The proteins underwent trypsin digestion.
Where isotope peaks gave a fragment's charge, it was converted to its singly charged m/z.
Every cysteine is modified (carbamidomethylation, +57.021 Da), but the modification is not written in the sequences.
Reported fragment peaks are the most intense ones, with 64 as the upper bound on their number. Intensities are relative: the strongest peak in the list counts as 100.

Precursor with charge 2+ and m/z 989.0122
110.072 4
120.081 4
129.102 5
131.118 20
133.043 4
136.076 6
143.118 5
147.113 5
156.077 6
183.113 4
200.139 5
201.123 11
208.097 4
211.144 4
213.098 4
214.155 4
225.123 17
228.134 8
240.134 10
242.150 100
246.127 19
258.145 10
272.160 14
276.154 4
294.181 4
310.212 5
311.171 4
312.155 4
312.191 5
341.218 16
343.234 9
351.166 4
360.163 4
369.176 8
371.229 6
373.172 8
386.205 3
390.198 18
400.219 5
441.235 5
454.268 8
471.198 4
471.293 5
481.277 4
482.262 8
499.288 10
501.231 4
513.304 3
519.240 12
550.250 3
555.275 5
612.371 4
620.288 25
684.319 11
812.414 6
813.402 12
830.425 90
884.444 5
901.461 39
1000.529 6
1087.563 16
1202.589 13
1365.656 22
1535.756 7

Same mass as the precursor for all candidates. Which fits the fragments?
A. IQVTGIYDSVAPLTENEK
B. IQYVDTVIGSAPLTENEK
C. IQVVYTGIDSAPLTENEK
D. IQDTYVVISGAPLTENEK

Select A (IQVTGIYDSVAPLTENEK). Matched b and y fragment ions: 16 for A, 8 for B, 9 for C and 8 for D.

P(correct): 99%
Marked peaks:
m/z 147.113: y1
m/z 276.154: y2
m/z 390.198: y3
m/z 519.240: y4
m/z 620.288: y5
m/z 830.425: y7
m/z 901.461: y8
m/z 1000.529: y9
m/z 1087.563: y10
m/z 1202.589: y11
m/z 1365.656: y12
m/z 1535.756: y14
m/z 242.150: b2
m/z 341.218: b3
m/z 499.288: b5
m/z 612.371: b6
m/z 129.102: y1-H2O
m/z 258.145: y2-H2O
m/z 373.172: y3-NH3
m/z 501.231: y4-H2O
m/z 812.414: y7-H2O
m/z 813.402: y7-NH3
m/z 884.444: y8-NH3
m/z 225.123: b2-NH3
m/z 481.277: b5-H2O
m/z 482.262: b5-NH3
m/z 214.155: a2
m/z 471.293: a5
m/z 183.113: internal VT-H2O
m/z 200.139: internal QV-CO
m/z 201.123: internal VT
m/z 211.144: internal PL
m/z 228.134: internal QV
m/z 272.160: internal TGI
m/z 294.181: internal PLT-H2O
m/z 312.191: internal PLT
m/z 371.229: internal VTGI
m/z 386.205: internal QVTG
m/z 441.235: internal PLTE
m/z 555.275: internal PLTEN
m/z 684.319: internal PLTENE
m/z 136.076: Imm-Y